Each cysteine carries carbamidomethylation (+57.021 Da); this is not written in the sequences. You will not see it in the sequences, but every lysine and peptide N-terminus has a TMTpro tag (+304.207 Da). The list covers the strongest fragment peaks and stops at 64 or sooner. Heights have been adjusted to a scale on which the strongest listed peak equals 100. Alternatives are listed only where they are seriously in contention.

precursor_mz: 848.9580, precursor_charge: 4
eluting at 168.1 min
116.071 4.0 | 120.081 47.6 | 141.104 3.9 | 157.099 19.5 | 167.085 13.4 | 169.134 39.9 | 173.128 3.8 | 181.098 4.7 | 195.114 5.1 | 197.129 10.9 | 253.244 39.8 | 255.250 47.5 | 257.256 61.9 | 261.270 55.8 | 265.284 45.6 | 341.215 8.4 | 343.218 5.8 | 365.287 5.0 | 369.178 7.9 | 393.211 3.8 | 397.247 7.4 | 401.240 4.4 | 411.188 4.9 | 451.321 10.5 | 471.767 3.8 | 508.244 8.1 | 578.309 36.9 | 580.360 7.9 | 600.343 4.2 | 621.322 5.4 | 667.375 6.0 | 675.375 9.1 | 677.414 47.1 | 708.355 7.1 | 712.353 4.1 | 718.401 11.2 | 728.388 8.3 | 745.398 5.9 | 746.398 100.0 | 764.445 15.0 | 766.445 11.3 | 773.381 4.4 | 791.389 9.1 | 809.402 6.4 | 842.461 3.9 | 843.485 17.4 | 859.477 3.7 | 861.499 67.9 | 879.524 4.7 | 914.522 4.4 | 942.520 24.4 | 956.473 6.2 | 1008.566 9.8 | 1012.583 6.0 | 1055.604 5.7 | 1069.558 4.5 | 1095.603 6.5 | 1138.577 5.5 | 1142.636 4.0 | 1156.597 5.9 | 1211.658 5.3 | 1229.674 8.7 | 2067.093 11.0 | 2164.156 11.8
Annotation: 451.321 (y_1) | 580.360 (y_2) | 677.414 (y_3) | 764.445 (y_4) | 861.499 (y_5) | 1008.566 (y_6) | 1095.603 (y_7) | 2067.093 (y_16) | 2164.156 (y_17) | 578.309 (b_3) | 746.398 (b_5) | 942.520 (b_7) | 1055.604 (b_8) | 1142.636 (b_9) | 1229.674 (b_10) | 843.485 (y_5-H2O) | 728.388 (b_5-H2O) | 1211.658 (b_10-H2O) | 718.401 (a_5) | 914.522 (a_7) | 169.134 (int(PV-CO)) | 195.114 (int(PP)) | 197.129 (int(PV)) | 369.178 (int(SSPP)) | 393.211 (int(PPPT)) | 397.247 (int(PVLS)) | 411.188 (int(PPTD)) | 621.322 (int(PPPTDL)) | 120.081 (immonium F)
Potential peptides:
* SGEPAPVLSSPPPTDLSTFLSFPSPEK (0.99)
Elemental formula: C143[13C]14H244N30[15N]4O48
Theoretical neutral mass: 3391.8048 Da
Measured neutral mass: 3391.803 Da
Residues whose order the peaks leave open: S1-E3, P4-A5, P6-V7, P12-L20

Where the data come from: The specimen is from Cricetulus griseus. Conditions of this sample: run type: fraction series; strain: CHO-K1 GS; material: cells; extract: tryptic peptides, high pH reversed-phase fraction; fraction: fraction 3. Protease for the digest: trypsin. Spectra from timsTOF Pro.